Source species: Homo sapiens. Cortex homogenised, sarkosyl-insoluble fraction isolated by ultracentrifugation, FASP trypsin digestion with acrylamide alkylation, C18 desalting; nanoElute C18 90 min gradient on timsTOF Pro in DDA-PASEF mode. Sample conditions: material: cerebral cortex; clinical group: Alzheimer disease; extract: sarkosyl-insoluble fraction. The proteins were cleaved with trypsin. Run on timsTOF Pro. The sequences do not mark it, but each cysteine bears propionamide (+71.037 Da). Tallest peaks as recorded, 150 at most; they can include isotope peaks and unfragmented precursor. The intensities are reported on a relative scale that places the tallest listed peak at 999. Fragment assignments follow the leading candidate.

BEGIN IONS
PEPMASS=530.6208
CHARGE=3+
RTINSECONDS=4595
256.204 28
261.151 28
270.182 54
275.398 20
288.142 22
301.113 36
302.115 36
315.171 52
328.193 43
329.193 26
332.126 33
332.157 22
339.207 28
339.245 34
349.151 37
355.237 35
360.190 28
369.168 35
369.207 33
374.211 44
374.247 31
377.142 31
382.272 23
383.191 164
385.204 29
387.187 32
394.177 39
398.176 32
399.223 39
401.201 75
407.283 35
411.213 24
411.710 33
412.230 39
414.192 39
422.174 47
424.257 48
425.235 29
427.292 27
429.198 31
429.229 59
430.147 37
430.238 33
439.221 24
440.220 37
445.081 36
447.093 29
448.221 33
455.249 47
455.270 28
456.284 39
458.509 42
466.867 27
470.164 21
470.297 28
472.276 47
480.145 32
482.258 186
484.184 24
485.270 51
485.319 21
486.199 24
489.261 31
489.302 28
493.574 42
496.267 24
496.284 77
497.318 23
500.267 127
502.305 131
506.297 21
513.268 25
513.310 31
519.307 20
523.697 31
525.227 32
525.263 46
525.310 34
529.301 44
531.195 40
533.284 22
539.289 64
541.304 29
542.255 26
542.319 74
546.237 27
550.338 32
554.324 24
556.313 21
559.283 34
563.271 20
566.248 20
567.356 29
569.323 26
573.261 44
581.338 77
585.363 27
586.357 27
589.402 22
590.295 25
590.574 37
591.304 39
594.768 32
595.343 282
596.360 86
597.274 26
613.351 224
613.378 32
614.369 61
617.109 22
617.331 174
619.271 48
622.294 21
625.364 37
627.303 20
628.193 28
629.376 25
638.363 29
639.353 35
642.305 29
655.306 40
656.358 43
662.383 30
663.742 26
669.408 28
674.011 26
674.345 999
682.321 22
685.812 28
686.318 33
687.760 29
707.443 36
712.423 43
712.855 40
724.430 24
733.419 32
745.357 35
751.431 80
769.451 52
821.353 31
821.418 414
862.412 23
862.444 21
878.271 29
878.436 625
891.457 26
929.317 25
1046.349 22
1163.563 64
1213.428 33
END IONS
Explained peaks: 674.345 = y6 | 878.436 = y8 | 821.418 = y7 | 595.343 = b6-H2O | 613.351 = b6 | 617.331 = y5 | 502.305 = y4 | 751.431 = b8-H2O | 542.319 = b5 | 1163.563 = y11 | 769.451 = b8 | 485.270 = y4-NH3 | 712.423 = b7 | 399.223 = internal IVDA | 301.113 = internal GDQ | 374.247 = y3 | 489.261 = y9^2 | 261.151 = y2 | 427.292 = b4 | 585.363 = a6 | 411.213 = y7^2
Putative IDs:
- LTIVDAVGFGDQINK: firm
PTMs: none; Bonds covered: 10 of 14; Residues the ladder does not order: L1-V4, N14-K15